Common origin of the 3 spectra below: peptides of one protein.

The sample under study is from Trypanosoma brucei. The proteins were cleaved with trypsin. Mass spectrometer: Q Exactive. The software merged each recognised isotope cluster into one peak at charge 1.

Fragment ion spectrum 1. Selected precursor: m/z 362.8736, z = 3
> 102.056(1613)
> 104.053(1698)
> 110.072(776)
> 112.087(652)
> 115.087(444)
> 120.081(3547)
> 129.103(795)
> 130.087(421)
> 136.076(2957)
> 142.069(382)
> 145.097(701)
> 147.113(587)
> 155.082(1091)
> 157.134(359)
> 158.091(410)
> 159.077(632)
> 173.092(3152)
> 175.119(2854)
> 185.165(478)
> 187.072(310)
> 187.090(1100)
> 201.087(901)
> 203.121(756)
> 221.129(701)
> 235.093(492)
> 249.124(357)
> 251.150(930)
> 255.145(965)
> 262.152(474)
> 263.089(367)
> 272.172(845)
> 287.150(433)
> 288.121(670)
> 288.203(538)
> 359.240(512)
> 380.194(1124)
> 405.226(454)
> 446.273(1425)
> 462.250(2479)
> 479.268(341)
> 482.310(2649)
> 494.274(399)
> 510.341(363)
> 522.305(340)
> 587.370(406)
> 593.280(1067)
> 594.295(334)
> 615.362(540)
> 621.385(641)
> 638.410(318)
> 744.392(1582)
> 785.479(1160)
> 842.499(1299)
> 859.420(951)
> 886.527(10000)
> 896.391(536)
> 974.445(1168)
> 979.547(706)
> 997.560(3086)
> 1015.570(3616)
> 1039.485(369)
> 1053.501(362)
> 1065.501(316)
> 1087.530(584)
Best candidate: AETFRPIPR
Reliability: confident
Annotation:
> 102.056(1613) = immonium E
> 104.053(1698) = ?
> 110.072(776) = ?
> 112.087(652) = immonium R-NH3
> 115.087(444) = ?
> 120.081(3547) = immonium F
> 129.103(795) = ?
> 130.087(421) = ?
> 136.076(2957) = ?
> 142.069(382) = ?
> 145.097(701) = ?
> 147.113(587) = ?
> 155.082(1091) = ?
> 157.134(359) = ?
> 158.091(410) = y1-NH3
> 159.077(632) = ?
> 173.092(3152) = a2
> 175.119(2854) = y1
> 185.165(478) = ?
> 187.072(310) = ?
> 187.090(1100) = ?
> 201.087(901) = b2
> 203.121(756) = ?
> 221.129(701) = internal TF-CO
> 235.093(492) = ?
> 249.124(357) = internal TF
> 251.150(930) = ?
> 255.145(965) = y2-NH3
> 262.152(474) = ?
> 263.089(367) = ?
> 272.172(845) = y2
> 287.150(433) = ?
> 288.121(670) = ?
> 288.203(538) = ?
> 359.240(512) = ?
> 380.194(1124) = ?
> 405.226(454) = internal TFR
> 446.273(1425) = ?
> 462.250(2479) = ?
> 479.268(341) = ?
> 482.310(2649) = y4
> 494.274(399) = ?
> 510.341(363) = ?
> 522.305(340) = ?
> 587.370(406) = ?
> 593.280(1067) = ?
> 594.295(334) = ?
> 615.362(540) = ?
> 621.385(641) = y5-NH3
> 638.410(318) = y5
> 744.392(1582) = ?
> 785.479(1160) = y6
> 842.499(1299) = ?
> 859.420(951) = ?
> 886.527(10000) = y7
> 896.391(536) = ?
> 974.445(1168) = ?
> 979.547(706) = ?
> 997.560(3086) = y8-H2O
> 1015.570(3616) = y8
> 1039.485(369) = ?
> 1053.501(362) = ?
> 1065.501(316) = ?
> 1087.530(584) = ?

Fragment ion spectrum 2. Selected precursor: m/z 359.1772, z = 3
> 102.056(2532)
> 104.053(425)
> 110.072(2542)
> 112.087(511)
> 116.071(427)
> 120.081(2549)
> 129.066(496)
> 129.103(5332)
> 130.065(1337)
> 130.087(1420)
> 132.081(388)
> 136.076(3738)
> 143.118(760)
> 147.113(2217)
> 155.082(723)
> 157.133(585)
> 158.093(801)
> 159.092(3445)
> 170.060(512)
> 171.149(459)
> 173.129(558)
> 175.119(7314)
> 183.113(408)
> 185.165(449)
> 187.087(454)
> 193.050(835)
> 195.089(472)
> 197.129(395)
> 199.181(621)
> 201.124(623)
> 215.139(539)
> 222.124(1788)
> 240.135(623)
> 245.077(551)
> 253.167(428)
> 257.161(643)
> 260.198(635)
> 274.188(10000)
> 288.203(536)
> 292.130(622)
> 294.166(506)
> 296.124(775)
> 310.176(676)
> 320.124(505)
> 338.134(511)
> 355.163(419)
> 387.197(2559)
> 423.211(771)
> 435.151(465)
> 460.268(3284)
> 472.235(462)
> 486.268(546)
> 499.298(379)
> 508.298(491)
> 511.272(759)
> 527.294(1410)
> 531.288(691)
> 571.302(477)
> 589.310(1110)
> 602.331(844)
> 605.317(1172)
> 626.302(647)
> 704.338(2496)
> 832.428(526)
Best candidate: NEKDEWVR
Reliability: confident
Annotation:
> 102.056(2532) = immonium E
> 104.053(425) = ?
> 110.072(2542) = ?
> 112.087(511) = immonium R-NH3
> 116.071(427) = ?
> 120.081(2549) = ?
> 129.066(496) = ?
> 129.103(5332) = ?
> 130.065(1337) = ?
> 130.087(1420) = ?
> 132.081(388) = ?
> 136.076(3738) = ?
> 143.118(760) = ?
> 147.113(2217) = ?
> 155.082(723) = ?
> 157.133(585) = ?
> 158.093(801) = y1-NH3
> 159.092(3445) = immonium W
> 170.060(512) = ?
> 171.149(459) = ?
> 173.129(558) = ?
> 175.119(7314) = y1
> 183.113(408) = ?
> 185.165(449) = ?
> 187.087(454) = ?
> 193.050(835) = ?
> 195.089(472) = ?
> 197.129(395) = ?
> 199.181(621) = ?
> 201.124(623) = ?
> 215.139(539) = ?
> 222.124(1788) = y3-NH3^2+
> 240.135(623) = ?
> 245.077(551) = ?
> 253.167(428) = ?
> 257.161(643) = y2-NH3
> 260.198(635) = ?
> 274.188(10000) = y2
> 288.203(536) = ?
> 292.130(622) = ?
> 294.166(506) = ?
> 296.124(775) = ?
> 310.176(676) = ?
> 320.124(505) = ?
> 338.134(511) = ?
> 355.163(419) = b3-NH3
> 387.197(2559) = ?
> 423.211(771) = ?
> 435.151(465) = ?
> 460.268(3284) = y3
> 472.235(462) = y7-H2O^2+
> 486.268(546) = ?
> 499.298(379) = ?
> 508.298(491) = ?
> 511.272(759) = ?
> 527.294(1410) = ?
> 531.288(691) = ?
> 571.302(477) = y4-H2O
> 589.310(1110) = y4
> 602.331(844) = ?
> 605.317(1172) = ?
> 626.302(647) = ?
> 704.338(2496) = y5
> 832.428(526) = y6

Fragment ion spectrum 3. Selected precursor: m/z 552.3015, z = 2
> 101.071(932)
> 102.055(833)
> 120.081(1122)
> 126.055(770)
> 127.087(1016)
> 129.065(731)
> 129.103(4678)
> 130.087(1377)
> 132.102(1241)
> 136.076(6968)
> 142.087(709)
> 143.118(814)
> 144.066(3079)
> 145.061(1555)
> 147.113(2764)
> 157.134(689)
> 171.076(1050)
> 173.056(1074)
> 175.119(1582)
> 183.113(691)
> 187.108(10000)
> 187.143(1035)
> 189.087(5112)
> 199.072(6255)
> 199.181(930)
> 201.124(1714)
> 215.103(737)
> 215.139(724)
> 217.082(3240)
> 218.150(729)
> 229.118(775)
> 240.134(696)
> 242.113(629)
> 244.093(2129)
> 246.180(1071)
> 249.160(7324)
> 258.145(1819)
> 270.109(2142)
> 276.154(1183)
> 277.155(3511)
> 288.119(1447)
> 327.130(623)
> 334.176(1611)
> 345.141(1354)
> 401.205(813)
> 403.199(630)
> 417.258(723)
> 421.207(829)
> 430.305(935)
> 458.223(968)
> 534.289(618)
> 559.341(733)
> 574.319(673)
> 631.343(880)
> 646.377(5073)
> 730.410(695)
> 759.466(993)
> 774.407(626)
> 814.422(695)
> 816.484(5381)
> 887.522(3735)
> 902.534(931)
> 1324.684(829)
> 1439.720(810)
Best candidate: DTAGLSEALVK
Reliability: confident
Annotation:
> 101.071(932) = ?
> 102.055(833) = immonium E
> 120.081(1122) = ?
> 126.055(770) = ?
> 127.087(1016) = ?
> 129.065(731) = ?
> 129.103(4678) = y1-H2O
> 130.087(1377) = y1-NH3
> 132.102(1241) = ?
> 136.076(6968) = ?
> 142.087(709) = ?
> 143.118(814) = ?
> 144.066(3079) = ?
> 145.061(1555) = ?
> 147.113(2764) = y1
> 157.134(689) = ?
> 171.076(1050) = ?
> 173.056(1074) = ?
> 175.119(1582) = ?
> 183.113(691) = ?
> 187.108(10000) = ?
> 187.143(1035) = ?
> 189.087(5112) = a2
> 199.072(6255) = b2-H2O
> 199.181(930) = ?
> 201.124(1714) = ?
> 215.103(737) = ?
> 215.139(724) = ?
> 217.082(3240) = b2
> 218.150(729) = ?
> 229.118(775) = ?
> 240.134(696) = internal GLS-H2O
> 242.113(629) = ?
> 244.093(2129) = ?
> 246.180(1071) = y2
> 249.160(7324) = ?
> 258.145(1819) = internal GLS
> 270.109(2142) = b3-H2O
> 276.154(1183) = ?
> 277.155(3511) = ?
> 288.119(1447) = b3
> 327.130(623) = b4-H2O
> 334.176(1611) = ?
> 345.141(1354) = b4
> 401.205(813) = internal LSEA
> 403.199(630) = ?
> 417.258(723) = ?
> 421.207(829) = ?
> 430.305(935) = y4
> 458.223(968) = b5
> 534.289(618) = ?
> 559.341(733) = y5
> 574.319(673) = ?
> 631.343(880) = ?
> 646.377(5073) = y6
> 730.410(695) = ?
> 759.466(993) = y7
> 774.407(626) = ?
> 814.422(695) = ?
> 816.484(5381) = y8
> 887.522(3735) = y9
> 902.534(931) = ?
> 1324.684(829) = ?
> 1439.720(810) = ?

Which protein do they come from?
acireductone dioxygenase (Fe(2+)-requiring) (Tb11.55.0024, Q386Z8).

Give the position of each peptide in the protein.
NEKDEWVR (109-116), AETFRPIPR (152-160), DTAGLSEALVK (161-171).

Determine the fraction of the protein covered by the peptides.
covered=28; length=331 residues; coverage=8%